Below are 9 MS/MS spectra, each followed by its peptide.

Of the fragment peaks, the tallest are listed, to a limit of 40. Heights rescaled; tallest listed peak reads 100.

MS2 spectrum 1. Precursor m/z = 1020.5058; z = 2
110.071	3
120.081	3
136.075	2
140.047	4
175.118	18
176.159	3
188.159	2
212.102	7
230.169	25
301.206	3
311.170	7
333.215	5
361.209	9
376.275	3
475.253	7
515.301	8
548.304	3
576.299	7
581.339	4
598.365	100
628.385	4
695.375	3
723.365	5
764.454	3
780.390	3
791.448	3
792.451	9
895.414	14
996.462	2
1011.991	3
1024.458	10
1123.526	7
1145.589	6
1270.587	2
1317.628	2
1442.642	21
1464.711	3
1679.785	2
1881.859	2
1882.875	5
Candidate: [+229.1629]-MNTFGDEVFGDPNVLR, 99%
Mods: a TMT 6/10/11-plex tag on the N-terminus | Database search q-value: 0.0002 | Precursor neutral mass: 2038.997 Da | Stretches of unproven order: G10-D11, P12-L15
Assigned peaks: 120.081 [immonium F], 175.118 [y(1)], 212.102 [int. PN], 230.169 [tag ion], 311.170 [int. PNV], 333.215 [a(1)], 361.209 [b(1)], 475.253 [b(2)], 548.304 [a(3)], 576.299 [b(3)], 581.339 [y(5)-NH3], 598.365 [y(5)], 695.375 [y(6)-H2O], 723.365 [b(4)], 780.390 [b(5)], 895.414 [b(6)], 996.462 [a(7)], 1011.991 [prec-NH3 2+], 1024.458 [b(7)], 1123.526 [b(8)], 1145.589 [y(10)], 1270.587 [b(9)], 1317.628 [y(12)], 1442.642 [b(11)], 1464.711 [y(13)], 1679.785 [y(15)]

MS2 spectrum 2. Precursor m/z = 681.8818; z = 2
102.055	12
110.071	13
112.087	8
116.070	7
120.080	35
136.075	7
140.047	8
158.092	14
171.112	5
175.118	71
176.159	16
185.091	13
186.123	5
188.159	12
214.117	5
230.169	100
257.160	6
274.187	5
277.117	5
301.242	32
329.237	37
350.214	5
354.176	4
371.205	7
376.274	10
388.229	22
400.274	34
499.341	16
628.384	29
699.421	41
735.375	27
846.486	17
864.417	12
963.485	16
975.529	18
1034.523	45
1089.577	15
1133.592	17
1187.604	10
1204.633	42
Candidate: [+229.1629]-VAVEAFENVR, 99%
Mods: a TMT 6/10/11-plex tag on the N-terminus | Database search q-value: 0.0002 | Precursor neutral mass: 1361.749 Da | Stretches of unproven order: none
Assigned peaks: 102.055 [immonium E], 112.087 [immonium R-NH3], 120.080 [immonium F], 158.092 [y(1)-NH3], 171.112 [int. AV], 175.118 [y(1)], 186.123 [int. NV-CO], 214.117 [int. NV], 230.169 [tag ion], 257.160 [y(2)-NH3], 274.187 [y(2)], 277.117 [int. FE], 301.242 [a(1)], 329.237 [b(1)], 371.205 [y(3)-NH3], 388.229 [y(3)], 400.274 [b(2)], 499.341 [b(3)], 628.384 [b(4)], 699.421 [b(5)], 735.375 [y(6)], 846.486 [b(6)], 864.417 [y(7)], 963.485 [y(8)], 975.529 [b(7)], 1034.523 [y(9)], 1089.577 [b(8)]

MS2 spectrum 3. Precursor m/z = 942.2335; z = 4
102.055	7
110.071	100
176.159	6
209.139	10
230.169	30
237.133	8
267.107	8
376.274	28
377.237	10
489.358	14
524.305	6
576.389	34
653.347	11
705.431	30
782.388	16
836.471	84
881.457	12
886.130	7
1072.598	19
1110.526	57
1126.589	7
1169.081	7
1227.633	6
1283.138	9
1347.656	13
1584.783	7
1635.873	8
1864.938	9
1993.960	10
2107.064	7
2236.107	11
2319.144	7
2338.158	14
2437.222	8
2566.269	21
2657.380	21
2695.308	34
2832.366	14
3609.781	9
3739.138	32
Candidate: [+229.1629]-FFEEVNDPAK[+229.1629]NDELETVEEHVMESLK[+229.1629], 99%
Mods: a TMT 6/10/11-plex tag on the N-terminus, a TMT 6/10/11-plex tag on K10 and a TMT 6/10/11-plex tag on K26 | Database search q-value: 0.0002 | Precursor neutral mass: 3764.905 Da | Stretches of unproven order: N6-D7, P8-K10, N11-D12, E13-L14, V17-E18, H20-V21
Assigned peaks: 102.055 [immonium E], 110.071 [immonium H], 209.139 [int. HV-CO], 230.169 [tag ion], 237.133 [int. HV], 267.107 [int. EH], 376.274 [y(1)], 377.237 [b(1)], 489.358 [y(2)], 524.305 [b(2)], 576.389 [y(3)], 653.347 [b(3)], 705.431 [y(4)], 782.388 [b(4)], 836.471 [y(5)], 881.457 [b(5)], 886.130 [y(19) 3+], 1072.598 [y(7)], 1110.526 [b(7)], 1169.081 [b(16) 2+], 1283.138 [b(18) 2+], 1347.656 [b(19) 2+], 1635.873 [b(10)], 1864.938 [b(12)], 2107.064 [b(14)], 2236.107 [b(15)], 2319.144 [b(16)-H2O]

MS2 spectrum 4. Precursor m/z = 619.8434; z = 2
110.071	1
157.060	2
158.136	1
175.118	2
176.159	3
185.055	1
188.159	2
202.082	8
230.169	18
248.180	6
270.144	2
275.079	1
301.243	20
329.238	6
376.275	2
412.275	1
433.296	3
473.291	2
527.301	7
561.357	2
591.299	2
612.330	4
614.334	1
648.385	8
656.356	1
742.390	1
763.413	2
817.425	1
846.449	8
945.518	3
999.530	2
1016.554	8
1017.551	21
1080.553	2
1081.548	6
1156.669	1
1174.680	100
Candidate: [+229.1629]-VM[+15.9949]DSQGK[+229.1629], 99%
Mods: a TMT 6/10/11-plex tag on the N-terminus, oxidation on M2 and a TMT 6/10/11-plex tag on K7 | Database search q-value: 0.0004 | Precursor neutral mass: 1237.672 Da | Stretches of unproven order: none
Assigned peaks: 230.169 [tag ion], 301.243 [a(1)], 329.238 [b(1)], 376.275 [y(1)], 412.275 [b(2)-CH4SO], 433.296 [y(2)], 527.301 [b(3)-CH4SO], 561.357 [y(3)], 591.299 [b(3)], 614.334 [b(4)-CH4SO], 648.385 [y(4)], 742.390 [b(5)-CH4SO], 763.413 [y(5)], 846.449 [y(6)-CH4SO]

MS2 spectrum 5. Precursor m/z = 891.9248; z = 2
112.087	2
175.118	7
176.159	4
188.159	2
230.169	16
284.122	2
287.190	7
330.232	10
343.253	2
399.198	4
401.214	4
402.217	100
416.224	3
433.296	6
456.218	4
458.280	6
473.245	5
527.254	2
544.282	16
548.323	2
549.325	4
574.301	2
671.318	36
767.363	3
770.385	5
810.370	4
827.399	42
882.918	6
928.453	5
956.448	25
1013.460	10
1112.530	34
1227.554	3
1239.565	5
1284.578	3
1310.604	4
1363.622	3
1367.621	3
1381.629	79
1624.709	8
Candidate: [+229.1629]-GDPGDVGEPGEAGPSGR, 99%
Mods: a TMT 6/10/11-plex tag on the N-terminus | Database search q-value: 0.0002 | Precursor neutral mass: 1781.835 Da | Stretches of unproven order: P9-E11, P14-G16
Assigned peaks: 112.087 [immonium R-NH3], 175.118 [y(1)], 230.169 [tag ion], 284.122 [int. GEP], 287.190 [b(1)], 399.198 [y(4)-NH3], 402.217 [b(2)], 416.224 [y(4)], 456.218 [y(5)-NH3], 473.245 [y(5)], 527.254 [y(6)-NH3], 544.282 [y(6)], 671.318 [b(5)], 770.385 [b(6)], 810.370 [y(9)-NH3], 827.399 [b(7)], 882.918 [prec-H2O 2+], 928.453 [a(8)], 956.448 [b(8)], 1013.460 [y(11)], 1112.530 [y(12)], 1227.554 [y(13)], 1239.565 [b(11)], 1284.578 [y(14)], 1310.604 [b(12)], 1363.622 [y(15)-H2O], 1367.621 [b(13)], 1381.629 [y(15)]

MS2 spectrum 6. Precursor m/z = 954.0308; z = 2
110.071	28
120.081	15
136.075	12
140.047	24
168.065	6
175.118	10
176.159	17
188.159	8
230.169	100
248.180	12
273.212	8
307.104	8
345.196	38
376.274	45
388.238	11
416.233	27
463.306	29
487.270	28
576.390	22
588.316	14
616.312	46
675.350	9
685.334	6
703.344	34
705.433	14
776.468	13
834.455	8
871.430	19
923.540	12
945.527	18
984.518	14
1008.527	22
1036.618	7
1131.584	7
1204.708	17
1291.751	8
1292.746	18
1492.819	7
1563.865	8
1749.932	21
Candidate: [+229.1629]-DAAESPALFAELSK[+229.1629], 99%
Mods: a TMT 6/10/11-plex tag on the N-terminus and a TMT 6/10/11-plex tag on K14 | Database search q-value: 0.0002 | Precursor neutral mass: 1906.047 Da | Stretches of unproven order: P6-A7
Assigned peaks: 120.081 [immonium F], 230.169 [tag ion], 345.196 [b(1)], 376.274 [y(1)], 388.238 [a(2)], 416.233 [b(2)], 463.306 [y(2)], 487.270 [b(3)], 576.390 [y(3)], 588.316 [a(4)], 616.312 [b(4)], 675.350 [a(5)], 685.334 [b(5)-H2O], 703.344 [b(5)], 705.433 [y(4)], 776.468 [y(5)], 871.430 [b(7)], 923.540 [y(6)], 984.518 [b(8)], 1036.618 [y(7)], 1131.584 [b(9)], 1204.708 [y(9)], 1291.751 [y(10)]

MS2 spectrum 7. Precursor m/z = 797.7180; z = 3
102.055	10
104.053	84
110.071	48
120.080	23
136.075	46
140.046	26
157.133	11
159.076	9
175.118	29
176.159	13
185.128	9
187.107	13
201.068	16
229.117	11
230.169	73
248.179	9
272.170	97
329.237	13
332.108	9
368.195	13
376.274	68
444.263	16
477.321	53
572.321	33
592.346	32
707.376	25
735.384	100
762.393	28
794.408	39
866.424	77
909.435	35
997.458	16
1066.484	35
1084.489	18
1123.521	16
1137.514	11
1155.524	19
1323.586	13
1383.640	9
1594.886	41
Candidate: [+229.1629]-VDQYMMSAIDVDSDDTK[+229.1629], 99%
Mods: a TMT 6/10/11-plex tag on the N-terminus and a TMT 6/10/11-plex tag on K17 | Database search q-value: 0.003 | Precursor neutral mass: 2390.132 Da | Stretches of unproven order: none
Assigned peaks: 104.053 [immonium M], 136.075 [immonium Y], 157.133 [int. AI-CO], 159.076 [int. SA], 185.128 [int. AI], 229.117 [int. ID], 230.169 [tag ion], 329.237 [b(1)], 332.108 [int. DDT], 376.274 [y(1)], 444.263 [b(2)], 477.321 [y(2)], 572.321 [b(3)], 592.346 [y(3)], 707.376 [y(4)], 735.384 [b(4)], 794.408 [y(5)], 866.424 [b(5)], 909.435 [y(6)], 997.458 [b(6)], 1066.484 [b(7)-H2O], 1084.489 [b(7)], 1123.521 [y(8)], 1137.514 [b(8)-H2O], 1155.524 [b(8)], 1383.640 [b(10)]

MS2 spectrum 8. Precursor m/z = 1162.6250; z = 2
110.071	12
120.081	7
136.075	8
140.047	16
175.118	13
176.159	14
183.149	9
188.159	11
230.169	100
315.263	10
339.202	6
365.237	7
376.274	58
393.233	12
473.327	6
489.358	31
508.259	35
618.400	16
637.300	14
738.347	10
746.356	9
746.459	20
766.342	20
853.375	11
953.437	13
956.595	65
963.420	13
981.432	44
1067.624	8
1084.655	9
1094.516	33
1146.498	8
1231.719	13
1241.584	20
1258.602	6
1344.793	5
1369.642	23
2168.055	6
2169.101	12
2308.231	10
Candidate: [+229.1629]-YDQESQIFQPIQELK[+229.1629], 85%; another sequence or form, 15%
Mods: a TMT 6/10/11-plex tag on the N-terminus and a TMT 6/10/11-plex tag on K15 | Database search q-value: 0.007 | Precursor neutral mass: 2323.235 Da | Stretches of unproven order: Q3-Q6, P10-I11
Assigned peaks: 120.081 [immonium F], 136.075 [immonium Y], 230.169 [tag ion], 339.202 [int. QPI], 365.237 [a(1)], 376.274 [y(1)], 393.233 [b(1)], 489.358 [y(2)], 508.259 [b(2)], 618.400 [y(3)], 746.459 [y(4)], 956.595 [y(6)], 963.420 [b(6)-NH3], 1067.624 [y(7)-NH3], 1084.655 [y(7)], 1231.719 [y(8)], 1344.793 [y(9)]

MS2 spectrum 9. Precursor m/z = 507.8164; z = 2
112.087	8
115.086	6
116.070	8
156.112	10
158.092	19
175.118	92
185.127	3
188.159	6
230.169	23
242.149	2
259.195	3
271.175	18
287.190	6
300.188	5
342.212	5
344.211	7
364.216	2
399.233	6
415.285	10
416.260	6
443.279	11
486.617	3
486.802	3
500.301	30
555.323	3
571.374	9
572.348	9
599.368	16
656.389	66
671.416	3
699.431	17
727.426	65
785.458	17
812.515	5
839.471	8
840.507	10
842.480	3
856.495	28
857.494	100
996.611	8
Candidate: [+229.1629]-GGVGVGALR, 99%
Mods: a TMT 6/10/11-plex tag on the N-terminus | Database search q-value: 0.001 | Precursor neutral mass: 1013.618 Da | Stretches of unproven order: none
Assigned peaks: 112.087 [immonium R-NH3], 158.092 [y(1)-NH3], 175.118 [y(1)], 185.127 [int. AL], 230.169 [tag ion], 242.149 [int. GAL], 259.195 [a(1)], 271.175 [y(2)-NH3], 287.190 [b(1)], 342.212 [y(3)-NH3], 344.211 [b(2)], 399.233 [y(4)-NH3], 415.285 [a(3)], 416.260 [y(4)], 443.279 [b(3)], 500.301 [b(4)], 555.323 [y(6)-NH3], 571.374 [a(5)], 572.348 [y(6)], 599.368 [b(5)], 656.389 [b(6)], 671.416 [y(7)], 699.431 [a(7)], 727.426 [b(7)], 812.515 [a(8)], 840.507 [b(8)]

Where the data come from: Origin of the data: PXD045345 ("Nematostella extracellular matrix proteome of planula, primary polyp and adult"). In terms of species, the sample is from Nematostella vectensis. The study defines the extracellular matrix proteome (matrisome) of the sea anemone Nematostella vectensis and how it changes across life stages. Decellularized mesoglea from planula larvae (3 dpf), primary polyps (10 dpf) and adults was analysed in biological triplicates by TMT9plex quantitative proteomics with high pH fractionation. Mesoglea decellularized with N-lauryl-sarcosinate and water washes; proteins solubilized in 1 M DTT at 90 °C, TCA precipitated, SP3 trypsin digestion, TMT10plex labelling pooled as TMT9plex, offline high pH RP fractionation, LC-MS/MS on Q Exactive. The digest was prepared with trypsin. Measurements were performed with Q Exactive as the instrument.